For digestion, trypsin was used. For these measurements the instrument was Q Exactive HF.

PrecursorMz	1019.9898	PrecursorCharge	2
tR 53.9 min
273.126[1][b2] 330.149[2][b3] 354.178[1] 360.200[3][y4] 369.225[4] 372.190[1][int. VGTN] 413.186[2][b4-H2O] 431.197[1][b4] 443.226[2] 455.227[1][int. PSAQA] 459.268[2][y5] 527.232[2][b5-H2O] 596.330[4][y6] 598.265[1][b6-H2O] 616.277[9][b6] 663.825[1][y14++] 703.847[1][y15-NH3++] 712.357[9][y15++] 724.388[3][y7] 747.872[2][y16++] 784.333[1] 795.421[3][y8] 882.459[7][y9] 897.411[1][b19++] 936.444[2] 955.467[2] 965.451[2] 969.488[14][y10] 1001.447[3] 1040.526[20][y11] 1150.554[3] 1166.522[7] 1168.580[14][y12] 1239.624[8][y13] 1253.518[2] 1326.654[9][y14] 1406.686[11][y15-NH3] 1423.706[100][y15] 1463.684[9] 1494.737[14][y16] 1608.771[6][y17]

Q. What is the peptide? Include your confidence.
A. [+42.0106]-MVGTNAPSAQASSAQHVGGAR
ID confidence: 99%
Alternative assignments: -